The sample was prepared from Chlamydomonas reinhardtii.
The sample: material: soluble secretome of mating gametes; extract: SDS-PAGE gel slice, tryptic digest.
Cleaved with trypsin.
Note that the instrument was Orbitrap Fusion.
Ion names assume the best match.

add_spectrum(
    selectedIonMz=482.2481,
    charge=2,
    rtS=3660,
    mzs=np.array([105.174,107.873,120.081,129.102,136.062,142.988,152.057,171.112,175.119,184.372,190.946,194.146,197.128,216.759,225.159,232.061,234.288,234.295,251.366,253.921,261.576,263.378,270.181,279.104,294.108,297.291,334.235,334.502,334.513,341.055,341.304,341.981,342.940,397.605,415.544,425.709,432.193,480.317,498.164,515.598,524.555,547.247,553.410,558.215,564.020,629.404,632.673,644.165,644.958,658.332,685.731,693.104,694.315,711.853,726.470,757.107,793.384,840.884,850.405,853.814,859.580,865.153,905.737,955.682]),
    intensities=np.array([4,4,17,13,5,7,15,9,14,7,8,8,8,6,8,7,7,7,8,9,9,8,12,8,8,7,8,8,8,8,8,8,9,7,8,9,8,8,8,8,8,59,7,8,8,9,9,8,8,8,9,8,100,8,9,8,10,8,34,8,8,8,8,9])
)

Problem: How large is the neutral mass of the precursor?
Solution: 962.482 Da = 2 × (m/z − 1.00728).

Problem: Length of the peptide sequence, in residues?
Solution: It contains 9 residues.

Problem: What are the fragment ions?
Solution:
ion	m/z
y1 +R	175.12
y5	547.25
y6 +F	694.32
y7 +V	793.38
y8 +G	850.41
y8²⁺	425.71
b2 +LG	171.11
b3 +V	270.18
imm(F)	120.08

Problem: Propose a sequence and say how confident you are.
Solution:
- LGVFGEADR (confidence 0.99)

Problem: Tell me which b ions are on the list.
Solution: b2 and b3.

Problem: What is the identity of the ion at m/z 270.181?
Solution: Ion b3 is the peak at m/z 270.181: the first 3 residues (LGV), charge 1+.

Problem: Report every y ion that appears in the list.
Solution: y1, y5, y6, y7 and y8.

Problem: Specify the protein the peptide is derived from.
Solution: Serine/threonine-protein phosphatase 2A activator (CHLRE_13g580650v5, A0A2K3D0C9), residues 426 to 434.